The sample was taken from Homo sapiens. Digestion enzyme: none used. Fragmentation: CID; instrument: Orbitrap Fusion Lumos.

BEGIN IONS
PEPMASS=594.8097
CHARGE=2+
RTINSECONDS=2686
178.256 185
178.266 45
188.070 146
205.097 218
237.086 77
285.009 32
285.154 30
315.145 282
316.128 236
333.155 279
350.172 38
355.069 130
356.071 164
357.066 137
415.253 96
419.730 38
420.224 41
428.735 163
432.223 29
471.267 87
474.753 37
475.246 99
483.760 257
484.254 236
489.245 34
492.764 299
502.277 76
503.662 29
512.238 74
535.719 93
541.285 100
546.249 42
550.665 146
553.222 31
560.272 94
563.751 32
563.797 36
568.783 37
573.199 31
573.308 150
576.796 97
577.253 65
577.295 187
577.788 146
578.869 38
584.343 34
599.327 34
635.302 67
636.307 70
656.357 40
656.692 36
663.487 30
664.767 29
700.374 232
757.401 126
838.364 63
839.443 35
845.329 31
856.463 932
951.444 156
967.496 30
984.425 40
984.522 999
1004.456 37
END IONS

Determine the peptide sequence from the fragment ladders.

A precursor at m/z 594.8097 with charge 2+ means a neutral mass of 1187.605 Da.

y ions: C-terminus first, starting mass water plus a proton (19.018):
y1 205.097: +186.079 = W
y2 333.155: +128.058 = Q
y3 432.223: +99.068 = V
y4 489.245: +57.022 = G
Last y ion to whole peptide (MH+): 699.37 = residues not identified by this step

b ladder from the N-terminus, baseline proton = 1.007:
b(n) 471.267: +470.260 = residues not identified by this step
b(n) 599.327: +128.060 = Q
b(n) 700.374: +101.047 = T
b(n) 757.401: +57.027 = G
b(n) 856.463: +99.062 = V
b(n) 984.522: +128.059 = Q
Subtracting water and the last b ion from MH+: 186.08 = W

Together the steps give {470.260}QTGVQW, with each open stretch written as its mass.

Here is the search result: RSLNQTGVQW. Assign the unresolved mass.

RSLN weighs 470.260, for the gap of 470.260.
The whole peptide comes to 1187.605 Da, against 1187.605 measured.

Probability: 99%
Annotation:
ion	m/z
b9	984.522
b8	856.463
b9(2+)	492.764
y2-18	315.145
y2	333.155
b9-18(2+)	483.760
y2-17	316.128
b9-17(2+)	484.254
b6	700.374
y1	205.097
b8(2+)	428.735
b7	757.401
b4	471.267
b8-17(2+)	420.224
b8-18(2+)	419.730
b8-17	839.443
b5	599.327
y4	489.245
internal GVQ	285.154
b9-17	967.496
y3	432.223